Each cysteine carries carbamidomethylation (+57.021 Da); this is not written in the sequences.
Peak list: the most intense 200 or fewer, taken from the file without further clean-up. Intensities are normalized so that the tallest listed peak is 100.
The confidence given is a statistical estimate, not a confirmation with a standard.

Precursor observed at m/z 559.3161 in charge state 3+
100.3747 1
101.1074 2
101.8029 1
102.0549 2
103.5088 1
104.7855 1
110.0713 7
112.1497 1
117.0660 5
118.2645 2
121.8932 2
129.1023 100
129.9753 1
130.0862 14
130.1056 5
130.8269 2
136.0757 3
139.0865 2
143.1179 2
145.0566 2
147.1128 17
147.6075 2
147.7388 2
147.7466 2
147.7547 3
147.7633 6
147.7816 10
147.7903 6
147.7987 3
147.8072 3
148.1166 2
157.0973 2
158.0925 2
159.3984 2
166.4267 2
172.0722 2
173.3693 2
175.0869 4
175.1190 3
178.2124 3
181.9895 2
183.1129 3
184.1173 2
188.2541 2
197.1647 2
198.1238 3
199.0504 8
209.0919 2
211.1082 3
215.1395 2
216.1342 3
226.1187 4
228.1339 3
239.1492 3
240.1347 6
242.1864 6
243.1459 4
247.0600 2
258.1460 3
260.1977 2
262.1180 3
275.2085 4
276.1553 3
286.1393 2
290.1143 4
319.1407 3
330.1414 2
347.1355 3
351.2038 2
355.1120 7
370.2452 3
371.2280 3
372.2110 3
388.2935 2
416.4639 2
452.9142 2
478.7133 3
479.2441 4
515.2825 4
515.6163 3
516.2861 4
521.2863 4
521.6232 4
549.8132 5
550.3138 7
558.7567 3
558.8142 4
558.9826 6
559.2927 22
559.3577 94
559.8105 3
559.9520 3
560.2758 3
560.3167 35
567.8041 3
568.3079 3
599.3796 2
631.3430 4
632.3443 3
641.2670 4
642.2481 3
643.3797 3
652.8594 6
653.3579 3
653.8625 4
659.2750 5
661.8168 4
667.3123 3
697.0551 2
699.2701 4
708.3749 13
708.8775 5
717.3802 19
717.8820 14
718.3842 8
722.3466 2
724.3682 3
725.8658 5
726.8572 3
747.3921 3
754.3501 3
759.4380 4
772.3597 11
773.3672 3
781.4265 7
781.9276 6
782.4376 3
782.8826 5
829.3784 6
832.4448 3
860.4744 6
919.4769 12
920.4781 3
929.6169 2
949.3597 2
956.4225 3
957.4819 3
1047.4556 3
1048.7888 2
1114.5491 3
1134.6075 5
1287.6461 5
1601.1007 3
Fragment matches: -
Matches: none found
Neutral mass: 1674.926 Da

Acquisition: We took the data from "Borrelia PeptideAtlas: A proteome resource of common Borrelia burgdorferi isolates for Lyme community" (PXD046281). The sample was prepared from Borreliella burgdorferi. Experimental condition: run type: fraction series; strain: B31-5A4; extract: total proteome, high pH reversed-phase fractionation; fraction: fraction 10.